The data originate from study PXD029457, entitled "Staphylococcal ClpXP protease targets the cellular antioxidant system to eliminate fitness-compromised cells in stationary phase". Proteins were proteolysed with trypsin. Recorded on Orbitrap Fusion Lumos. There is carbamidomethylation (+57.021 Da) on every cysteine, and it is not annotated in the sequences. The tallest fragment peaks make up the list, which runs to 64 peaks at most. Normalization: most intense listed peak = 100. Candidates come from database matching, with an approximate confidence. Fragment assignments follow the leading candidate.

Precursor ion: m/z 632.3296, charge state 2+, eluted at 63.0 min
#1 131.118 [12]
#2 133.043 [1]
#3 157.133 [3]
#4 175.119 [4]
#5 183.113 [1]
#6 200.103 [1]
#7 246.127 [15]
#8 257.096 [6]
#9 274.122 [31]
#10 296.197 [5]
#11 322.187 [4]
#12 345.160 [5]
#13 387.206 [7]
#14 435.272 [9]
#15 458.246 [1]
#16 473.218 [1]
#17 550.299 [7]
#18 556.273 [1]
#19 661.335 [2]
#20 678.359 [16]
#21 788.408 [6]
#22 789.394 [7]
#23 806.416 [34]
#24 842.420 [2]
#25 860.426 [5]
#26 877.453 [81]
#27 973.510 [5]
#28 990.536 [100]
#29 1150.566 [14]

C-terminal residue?
It is arginine (R).

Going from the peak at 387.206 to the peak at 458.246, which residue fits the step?
Between the peaks lies a gap of 71.040, matching alanine (A), for which the residue mass is 71.037.

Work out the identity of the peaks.
175.12 (y1 +R), 322.19 (y2 +F), 435.27 (y3 +I), 550.30 (y4 +D), 678.36 (y5 +Q), 806.42 (y6 +Q), 877.45 (y7 +A), 990.54 (y8 +L), 1150.57 (y9 +C), 274.12 (b2 +LC), 387.21 (b3 +L), 458.25 (b4 +A), 661.34 (y5-NH3), 788.41 (y6-H2O), 789.39 (y6-NH3), 860.43 (y7-NH3), 973.51 (y8-NH3), 246.13 (a2), 200.10 (internal AQ), 345.16 (internal CLA), 473.22 (internal CLAQ), 133.04 (immonium C(cam))

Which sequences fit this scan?
1) LCLAQQDIFR (99%)

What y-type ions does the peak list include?
y1, y2, y3, y4, y5, y6, y7, y8 and y9.

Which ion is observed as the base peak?
What appears at m/z 990.536 is y8, namely the last 8 residues (LAQQDIFR), charge 1+.

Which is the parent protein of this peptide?
Phosphoenolpyruvate-protein phosphotransferase (ptsI, P51183), residues 364 to 373; the same sequence is also encoded elsewhere (other genes: 2).